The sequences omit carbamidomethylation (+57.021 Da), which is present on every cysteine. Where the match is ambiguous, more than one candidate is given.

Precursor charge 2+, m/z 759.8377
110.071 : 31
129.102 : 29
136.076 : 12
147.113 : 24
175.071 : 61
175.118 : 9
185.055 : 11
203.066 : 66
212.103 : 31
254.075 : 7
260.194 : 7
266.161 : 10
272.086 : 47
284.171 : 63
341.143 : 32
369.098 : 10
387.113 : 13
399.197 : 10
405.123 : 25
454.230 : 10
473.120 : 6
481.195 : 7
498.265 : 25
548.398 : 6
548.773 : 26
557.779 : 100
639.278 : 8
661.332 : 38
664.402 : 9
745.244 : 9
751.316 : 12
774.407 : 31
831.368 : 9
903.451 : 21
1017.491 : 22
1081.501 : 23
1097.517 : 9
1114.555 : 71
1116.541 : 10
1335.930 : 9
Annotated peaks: 110.071 is immonium H | 129.102 is y1-H2O | 136.076 is immonium Y | 147.113 is y1 | 175.071 is a2 | 185.055 is b2-H2O | 203.066 is b2 | 212.103 is internal-PN | 266.161 is y2-H2O | 272.086 is b3-H2O | 284.171 is y2 | 341.143 is internal-PNE | 387.113 is b4-H2O | 399.197 is y3 | 405.123 is b4 | 454.230 is internal-PNEL | 498.265 is y4 | 548.773 is y9-H2O²⁺ | 557.779 is y9²⁺ | 661.332 is y5 | 751.316 is parent-NH3²⁺ | 774.407 is y6 | 903.451 is y7 | 1017.491 is y8 | 1097.517 is y9-NH3 | 1114.555 is y9
Proposed peptides:
  DSSDPNELYVN[+0.9840]HK	high, 99%
Modifications: deamidation on N11
Theoretical neutral mass: 1517.6634 Da
Error: -1.7 ppm
Intensity explained: 87%
From protein: DNA-directed RNA polymerases I and III subunit RPAC1 (POLR1C, O15160)
Residues: 155-167
Protein's organism: Homo sapiens

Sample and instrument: The sample comes from Homo sapiens. Sample conditions: strain: K562; treatment: none (nuclear proteome); extract: nuclear extract, FASP digest; method: label-free, SAX fractionation; fraction: SAX pH 6. Protein digestion was performed with trypsin. The technique used to fragment the peptides was HCD.